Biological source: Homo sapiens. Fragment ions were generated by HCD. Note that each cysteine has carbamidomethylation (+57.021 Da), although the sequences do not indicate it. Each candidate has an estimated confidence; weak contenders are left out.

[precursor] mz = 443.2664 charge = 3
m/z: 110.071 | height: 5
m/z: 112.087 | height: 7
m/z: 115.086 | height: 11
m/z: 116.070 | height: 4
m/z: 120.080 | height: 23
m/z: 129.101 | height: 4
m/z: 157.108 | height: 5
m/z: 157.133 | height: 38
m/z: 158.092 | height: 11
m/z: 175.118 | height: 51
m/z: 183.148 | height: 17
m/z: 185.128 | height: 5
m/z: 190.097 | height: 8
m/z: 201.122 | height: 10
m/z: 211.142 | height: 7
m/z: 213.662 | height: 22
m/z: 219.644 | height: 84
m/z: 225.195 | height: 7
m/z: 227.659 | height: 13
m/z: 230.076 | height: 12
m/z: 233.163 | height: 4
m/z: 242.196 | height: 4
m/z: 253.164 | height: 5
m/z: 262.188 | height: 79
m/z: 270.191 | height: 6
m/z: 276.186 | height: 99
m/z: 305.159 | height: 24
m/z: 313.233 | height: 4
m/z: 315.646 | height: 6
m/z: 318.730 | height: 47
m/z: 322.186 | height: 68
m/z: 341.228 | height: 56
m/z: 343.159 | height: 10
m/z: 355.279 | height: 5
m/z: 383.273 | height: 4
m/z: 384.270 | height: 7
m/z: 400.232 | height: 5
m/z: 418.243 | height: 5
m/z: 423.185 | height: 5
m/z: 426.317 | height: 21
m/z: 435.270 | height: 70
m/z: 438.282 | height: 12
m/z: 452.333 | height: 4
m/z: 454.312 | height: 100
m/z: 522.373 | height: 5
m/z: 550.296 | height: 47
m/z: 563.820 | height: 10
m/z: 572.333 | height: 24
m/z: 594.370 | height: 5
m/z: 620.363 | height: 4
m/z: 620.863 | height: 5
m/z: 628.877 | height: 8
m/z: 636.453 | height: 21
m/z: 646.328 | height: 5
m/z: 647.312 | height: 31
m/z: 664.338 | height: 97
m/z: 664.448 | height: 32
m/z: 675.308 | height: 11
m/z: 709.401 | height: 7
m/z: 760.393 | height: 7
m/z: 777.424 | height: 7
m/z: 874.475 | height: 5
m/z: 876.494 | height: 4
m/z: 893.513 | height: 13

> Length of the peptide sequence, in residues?
Residue count: 11.

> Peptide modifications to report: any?
Modifications to report: none.

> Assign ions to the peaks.
  175.118 y1 +R
  322.186 y2 +F
  435.270 y3 +L
  550.296 y4 +D
  664.338 y5 +N
  777.424 y6 +L
  874.475 y7 +P
  572.333 y9^2+ +RI
  628.877 y10^2+ +I
  185.128 b2 +AI
  341.228 b3 +R
  454.312 b4 +I
  227.659 b4^2+
  276.186 b5^2+ +P
  664.448 b6 +L
  893.513 b8 +ND
  157.108 y1-H2O
  158.092 y1-NH3
  305.159 y2-NH3
  418.243 y3-NH3
  646.328 y5-H2O
  647.312 y5-NH3
  760.393 y6-NH3
  563.820 y9-NH3^2+
  620.363 y10-NH3^2+
  876.494 b8-NH3
  157.133 a2
  313.233 a3
  426.317 a4
  636.453 a6
  183.148 internal-IP-CO
  211.142 internal-IP
  230.076 internal-ND
  242.196 internal-IR-CO
  270.191 internal-IR
  343.159 internal-LND
  383.273 internal-IRI
  112.087 imm R-NH3
  120.080 imm F
  620.863 y10-NH3^2+ isotope

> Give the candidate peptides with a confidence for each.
{"AIRIPLNDLFR": "firm, 99%"}

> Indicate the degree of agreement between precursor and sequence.
Calculated m/z 443.2663 implies an error of +0.1 ppm.

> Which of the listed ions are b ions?
b2, b3, b4, b5, b6 and b8.